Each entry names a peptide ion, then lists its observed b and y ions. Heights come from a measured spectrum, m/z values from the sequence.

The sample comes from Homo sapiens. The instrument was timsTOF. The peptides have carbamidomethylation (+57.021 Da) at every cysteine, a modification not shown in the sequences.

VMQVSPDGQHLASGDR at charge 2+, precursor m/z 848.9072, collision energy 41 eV
	347.167 <82> = y3
	359.175 <49> = b3
	458.243 <63> = b4
	505.237 <100> = y5
	618.321 <36> = y6
	755.379 <42> = y7
	814.376 <21> = b8
	883.438 <8> = y8
	940.460 <59> = y9
	1055.486 <59> = y10
	1152.539 <17> = y11
	1192.578 <17> = b11
	1239.571 <58> = y12
	1338.640 <41> = y13
	1350.647 <44> = b13

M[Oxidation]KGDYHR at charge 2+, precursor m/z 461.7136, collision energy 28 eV
	312.178 <47> = y2
	475.241 <36> = y3
	590.268 <46> = y4
	611.249 <17> = b5
	647.290 <100> = y5
	748.308 <5> = b6
	775.385 <40> = y6

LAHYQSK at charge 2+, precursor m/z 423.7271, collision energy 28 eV
	322.187 <36> = b3
	362.203 <41> = y3
	485.251 <18> = b4
	525.267 <100> = y4
	613.309 <27> = b5
	662.326 <37> = y5
	733.363 <9> = y6

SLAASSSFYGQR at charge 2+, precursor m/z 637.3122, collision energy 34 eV
	272.160 <61> = b3
	303.178 <32> = y2
	343.198 <14> = b4
	360.199 <31> = y3
	430.230 <44> = b5
	517.262 <36> = b6
	523.262 <38> = y4
	670.331 <71> = y5
	757.363 <37> = y6
	844.395 <81> = y7
	914.425 <68> = b9
	931.427 <46> = y8
	1002.464 <100> = y9
	1073.501 <56> = y10

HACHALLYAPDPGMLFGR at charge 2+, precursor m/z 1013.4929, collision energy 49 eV
	369.134 <44> = b3
	577.230 <100> = b5
	690.314 <79> = b6
	777.408 <91> = y7
	803.398 <88> = b7
	989.487 <74> = y9
	1037.499 <88> = b9
	1060.524 <31> = y10
	1223.588 <42> = y11
	1249.578 <95> = b11
	1449.756 <30> = y13